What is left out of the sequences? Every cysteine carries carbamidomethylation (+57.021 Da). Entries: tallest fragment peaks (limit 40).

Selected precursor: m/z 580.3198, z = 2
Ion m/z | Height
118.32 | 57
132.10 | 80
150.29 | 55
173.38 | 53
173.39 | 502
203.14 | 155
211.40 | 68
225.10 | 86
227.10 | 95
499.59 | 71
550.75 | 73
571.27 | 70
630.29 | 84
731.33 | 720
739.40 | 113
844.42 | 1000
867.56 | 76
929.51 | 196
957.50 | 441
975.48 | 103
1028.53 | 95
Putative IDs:
1. RAESTGEIIAL	good
Chemical formula: C49H86N14O18 | Calculated mass: 1158.6245 Da | Mass error: +0.5 ppm | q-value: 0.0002 | Species: Ferrimicrobium acidiphilum | Stretches of unproven order: R1-E7
Assignments:
- 132.10: y1+
- 203.14: y2+
- 731.33: b7+
- 844.42: b8+
- 929.51: a9+
- 957.50: b9+
- 1028.53: b10+

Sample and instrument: Species of origin: Ferrimicrobium acidiphilum DSM 19497. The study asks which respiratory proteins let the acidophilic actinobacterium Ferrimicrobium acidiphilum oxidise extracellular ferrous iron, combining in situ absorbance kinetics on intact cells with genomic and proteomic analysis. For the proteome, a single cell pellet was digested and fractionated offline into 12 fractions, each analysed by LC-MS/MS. The proteins were cleaved with trypsin. Run on Orbitrap Fusion, fragmented with HCD.